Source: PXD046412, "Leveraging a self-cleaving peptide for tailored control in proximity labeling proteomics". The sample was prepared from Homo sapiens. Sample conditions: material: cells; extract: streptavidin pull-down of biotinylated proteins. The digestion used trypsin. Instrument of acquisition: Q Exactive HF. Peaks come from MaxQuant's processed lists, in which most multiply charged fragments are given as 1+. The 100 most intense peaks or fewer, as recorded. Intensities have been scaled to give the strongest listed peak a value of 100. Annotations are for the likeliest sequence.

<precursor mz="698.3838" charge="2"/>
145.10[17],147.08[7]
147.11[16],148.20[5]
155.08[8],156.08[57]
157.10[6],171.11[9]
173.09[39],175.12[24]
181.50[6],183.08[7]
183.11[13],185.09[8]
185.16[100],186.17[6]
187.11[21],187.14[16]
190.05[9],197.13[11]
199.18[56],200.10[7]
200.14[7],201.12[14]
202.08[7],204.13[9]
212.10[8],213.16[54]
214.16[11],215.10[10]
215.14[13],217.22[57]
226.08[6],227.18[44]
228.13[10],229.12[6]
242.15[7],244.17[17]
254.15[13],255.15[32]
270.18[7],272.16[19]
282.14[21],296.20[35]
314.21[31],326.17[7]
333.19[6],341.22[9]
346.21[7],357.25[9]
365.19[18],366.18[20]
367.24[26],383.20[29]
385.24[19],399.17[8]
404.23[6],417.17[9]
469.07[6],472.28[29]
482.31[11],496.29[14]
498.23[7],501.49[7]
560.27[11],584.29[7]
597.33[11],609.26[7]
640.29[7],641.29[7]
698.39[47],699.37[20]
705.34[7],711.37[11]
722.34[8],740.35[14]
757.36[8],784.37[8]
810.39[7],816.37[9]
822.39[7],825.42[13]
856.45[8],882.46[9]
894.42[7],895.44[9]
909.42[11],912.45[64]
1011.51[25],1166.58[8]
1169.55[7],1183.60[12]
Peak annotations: 185.16: a(2), 912.45: y(8), 156.08: y(1), 213.16: b(2), 698.39: prec^2, 173.09: int TA, 296.20: b(3)-18, 255.15: y(2), 314.21: b(3), 383.20: y(3), 367.24: b(4)-18, 1011.51: y(9), 187.11: int VS, 366.18: y(3)-17, 272.16: int VTA, 385.24: b(4), 365.19: y(3)-18, 145.10: int TA-28, 187.14: int TI-28, 496.29: y(4), 201.12: int VT, 215.14: int TI, 183.11: int VT-18, 254.15: int VTA-18, 825.42: y(7), 1183.60: y(11), 711.37: y(6), 197.13: int TI-18, 214.16: b(2)+i, 597.33: y(5), 228.13: int QV, 357.25: a(4), 895.44: y(8)-17, 882.46: b(9)-18, 417.17: int SNNT, 341.22: int IQV, 171.11: int AV, 1166.58: y(11)-17, 155.08: int TA-18, 200.14: int QV-28, 242.15: int IQ, 202.08: int SN, 186.17: a(2)+i
Rank 1: LVTAVSNNTIQVH
Chance of being right: 99%
Other candidates: none
Chemical formula: C60H102N18O20 | Mass error: +0.9 ppm | Matched intensity: 61% | Protein match: WD repeat and HMG-box DNA-binding protein 1 (WDHD1, O75717) | Residues: 67-79 | Precursor neutral mass: 1394.753 Da | Peptide ends: one end was not made by the enzyme